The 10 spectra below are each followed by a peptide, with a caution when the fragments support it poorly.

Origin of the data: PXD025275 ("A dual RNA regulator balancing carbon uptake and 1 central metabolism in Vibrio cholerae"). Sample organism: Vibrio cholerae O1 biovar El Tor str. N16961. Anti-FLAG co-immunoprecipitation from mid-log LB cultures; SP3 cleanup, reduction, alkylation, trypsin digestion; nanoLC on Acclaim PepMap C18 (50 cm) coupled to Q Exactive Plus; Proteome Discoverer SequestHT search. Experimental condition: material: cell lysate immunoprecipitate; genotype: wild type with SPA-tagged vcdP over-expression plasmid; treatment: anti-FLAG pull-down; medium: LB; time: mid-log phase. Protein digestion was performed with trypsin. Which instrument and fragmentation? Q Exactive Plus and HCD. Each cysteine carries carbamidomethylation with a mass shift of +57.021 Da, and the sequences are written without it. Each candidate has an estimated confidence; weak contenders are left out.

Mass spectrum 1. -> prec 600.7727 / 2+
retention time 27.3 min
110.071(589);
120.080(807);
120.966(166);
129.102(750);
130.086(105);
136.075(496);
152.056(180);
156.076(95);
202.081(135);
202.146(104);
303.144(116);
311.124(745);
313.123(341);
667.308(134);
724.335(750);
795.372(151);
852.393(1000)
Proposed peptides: no confident match

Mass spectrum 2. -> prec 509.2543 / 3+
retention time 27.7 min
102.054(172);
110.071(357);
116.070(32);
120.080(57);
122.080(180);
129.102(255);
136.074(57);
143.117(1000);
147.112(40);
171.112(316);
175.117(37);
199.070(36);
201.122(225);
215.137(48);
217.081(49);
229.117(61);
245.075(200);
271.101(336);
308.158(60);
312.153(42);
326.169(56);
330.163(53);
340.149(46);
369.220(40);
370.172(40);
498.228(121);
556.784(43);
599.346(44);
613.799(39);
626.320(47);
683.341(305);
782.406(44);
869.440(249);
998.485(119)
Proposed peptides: unassigned

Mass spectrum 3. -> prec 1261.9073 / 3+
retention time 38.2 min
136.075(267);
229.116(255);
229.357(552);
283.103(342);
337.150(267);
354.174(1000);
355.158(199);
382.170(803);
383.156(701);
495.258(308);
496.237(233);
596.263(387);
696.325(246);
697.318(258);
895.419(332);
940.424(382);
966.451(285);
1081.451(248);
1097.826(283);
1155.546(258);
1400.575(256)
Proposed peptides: unassigned

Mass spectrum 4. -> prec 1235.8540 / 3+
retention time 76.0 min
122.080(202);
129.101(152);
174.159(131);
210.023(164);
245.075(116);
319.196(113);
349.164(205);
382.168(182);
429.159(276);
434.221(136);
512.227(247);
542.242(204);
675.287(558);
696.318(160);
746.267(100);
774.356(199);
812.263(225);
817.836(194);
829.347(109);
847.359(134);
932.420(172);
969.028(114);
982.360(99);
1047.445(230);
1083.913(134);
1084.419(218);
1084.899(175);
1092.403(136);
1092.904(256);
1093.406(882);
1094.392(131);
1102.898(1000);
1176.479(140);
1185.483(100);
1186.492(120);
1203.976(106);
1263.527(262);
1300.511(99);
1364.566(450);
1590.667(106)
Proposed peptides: no reliable match

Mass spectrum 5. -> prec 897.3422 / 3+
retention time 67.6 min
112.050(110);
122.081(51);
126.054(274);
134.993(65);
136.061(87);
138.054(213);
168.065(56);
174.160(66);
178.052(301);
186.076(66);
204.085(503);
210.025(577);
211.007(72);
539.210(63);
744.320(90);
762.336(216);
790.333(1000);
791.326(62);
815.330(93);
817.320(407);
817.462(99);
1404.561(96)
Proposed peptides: unassigned

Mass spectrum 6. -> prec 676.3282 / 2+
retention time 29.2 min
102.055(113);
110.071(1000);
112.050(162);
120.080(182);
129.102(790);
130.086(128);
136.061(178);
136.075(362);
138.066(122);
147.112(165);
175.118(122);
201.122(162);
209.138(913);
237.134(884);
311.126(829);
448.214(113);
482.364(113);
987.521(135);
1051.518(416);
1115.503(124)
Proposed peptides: unknown

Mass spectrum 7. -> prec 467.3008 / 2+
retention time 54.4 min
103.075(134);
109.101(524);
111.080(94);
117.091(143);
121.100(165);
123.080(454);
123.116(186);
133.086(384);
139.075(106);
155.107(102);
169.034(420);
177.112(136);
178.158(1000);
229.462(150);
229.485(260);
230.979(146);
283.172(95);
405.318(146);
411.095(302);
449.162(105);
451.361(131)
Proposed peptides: unassigned

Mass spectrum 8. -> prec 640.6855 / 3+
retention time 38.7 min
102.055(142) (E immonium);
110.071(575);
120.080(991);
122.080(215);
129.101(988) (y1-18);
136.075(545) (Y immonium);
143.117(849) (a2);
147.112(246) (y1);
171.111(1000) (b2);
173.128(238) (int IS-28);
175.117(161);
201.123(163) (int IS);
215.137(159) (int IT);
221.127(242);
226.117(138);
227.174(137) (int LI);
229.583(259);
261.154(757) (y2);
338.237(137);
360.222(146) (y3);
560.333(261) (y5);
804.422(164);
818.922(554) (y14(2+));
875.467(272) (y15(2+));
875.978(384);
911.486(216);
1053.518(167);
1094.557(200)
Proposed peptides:
* VAITDAERDYLISIVNK - high
Mods: none | Share of listed intensity explained: 63%

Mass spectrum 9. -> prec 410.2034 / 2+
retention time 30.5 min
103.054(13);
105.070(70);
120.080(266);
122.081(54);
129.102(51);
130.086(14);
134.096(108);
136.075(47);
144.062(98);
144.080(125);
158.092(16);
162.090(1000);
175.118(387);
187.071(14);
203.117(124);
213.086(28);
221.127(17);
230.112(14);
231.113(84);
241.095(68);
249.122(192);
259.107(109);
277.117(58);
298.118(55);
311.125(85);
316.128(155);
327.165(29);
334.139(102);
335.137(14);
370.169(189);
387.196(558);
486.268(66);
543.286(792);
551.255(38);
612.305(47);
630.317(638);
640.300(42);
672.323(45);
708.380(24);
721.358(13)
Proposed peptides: unknown

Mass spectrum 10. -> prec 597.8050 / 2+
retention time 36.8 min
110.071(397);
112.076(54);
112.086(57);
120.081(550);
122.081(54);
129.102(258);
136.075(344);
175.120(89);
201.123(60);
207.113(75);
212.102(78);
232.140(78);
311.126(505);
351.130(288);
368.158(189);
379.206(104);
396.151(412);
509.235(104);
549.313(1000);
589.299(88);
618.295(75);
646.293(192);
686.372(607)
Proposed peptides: unknown